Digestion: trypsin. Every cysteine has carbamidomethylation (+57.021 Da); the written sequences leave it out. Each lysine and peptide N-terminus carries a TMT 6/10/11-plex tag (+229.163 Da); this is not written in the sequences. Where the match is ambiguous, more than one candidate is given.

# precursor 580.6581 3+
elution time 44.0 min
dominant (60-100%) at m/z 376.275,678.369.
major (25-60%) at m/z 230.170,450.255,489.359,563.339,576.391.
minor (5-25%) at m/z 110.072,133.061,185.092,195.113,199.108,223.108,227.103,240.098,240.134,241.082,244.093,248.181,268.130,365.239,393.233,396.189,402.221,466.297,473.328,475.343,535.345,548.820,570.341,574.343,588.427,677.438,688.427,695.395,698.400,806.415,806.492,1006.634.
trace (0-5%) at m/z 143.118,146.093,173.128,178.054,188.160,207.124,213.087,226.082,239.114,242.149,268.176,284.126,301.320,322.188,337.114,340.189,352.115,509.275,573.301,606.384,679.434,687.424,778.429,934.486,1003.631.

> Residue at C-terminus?
That is lysine (K).

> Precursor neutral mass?
1738.952 Da, the result of (m/z minus 1.00728) times 3.

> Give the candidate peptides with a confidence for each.
* YGIDQQETSLK (0.99)

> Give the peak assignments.
y1 376.275, b4 678.369, whole tag 230.170, b2 450.255, b3 563.339, y2 489.359, y3 576.391, y4 677.438, a3 535.345, int DQ 244.093, b1 393.233, a1 365.239, b6 934.486